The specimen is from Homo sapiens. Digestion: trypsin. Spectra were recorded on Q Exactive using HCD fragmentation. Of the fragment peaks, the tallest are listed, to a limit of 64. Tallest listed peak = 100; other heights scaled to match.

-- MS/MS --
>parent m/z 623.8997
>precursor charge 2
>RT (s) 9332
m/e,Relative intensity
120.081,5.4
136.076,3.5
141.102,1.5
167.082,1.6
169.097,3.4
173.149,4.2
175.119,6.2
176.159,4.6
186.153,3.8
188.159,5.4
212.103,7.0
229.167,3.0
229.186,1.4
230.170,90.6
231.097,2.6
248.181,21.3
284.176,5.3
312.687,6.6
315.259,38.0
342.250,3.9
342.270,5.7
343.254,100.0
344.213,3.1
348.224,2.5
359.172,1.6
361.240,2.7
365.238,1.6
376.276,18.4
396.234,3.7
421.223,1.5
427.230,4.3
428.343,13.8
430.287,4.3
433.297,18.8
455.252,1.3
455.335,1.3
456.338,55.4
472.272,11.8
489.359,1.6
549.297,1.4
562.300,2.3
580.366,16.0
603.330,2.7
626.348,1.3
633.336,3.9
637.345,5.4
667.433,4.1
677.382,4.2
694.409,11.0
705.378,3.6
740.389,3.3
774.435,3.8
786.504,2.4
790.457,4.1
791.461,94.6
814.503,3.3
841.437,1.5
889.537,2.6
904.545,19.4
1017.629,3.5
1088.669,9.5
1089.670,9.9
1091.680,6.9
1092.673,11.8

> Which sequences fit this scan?
1. (tmt)-LLPNFGK(tmt) - firm, 99%

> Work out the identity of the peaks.
120.081 imm F
212.103 internal PN
230.170 intact tag
315.259 a1
343.254 b1
359.172 internal PNF
376.276 y1
396.234 y5^2
428.343 a2
433.297 y2
456.338 b2
580.366 y3
667.433 b4
677.382 y4-NH3
694.409 y4
774.435 y5-NH3
786.504 a5
791.461 y5
814.503 b5
904.545 y6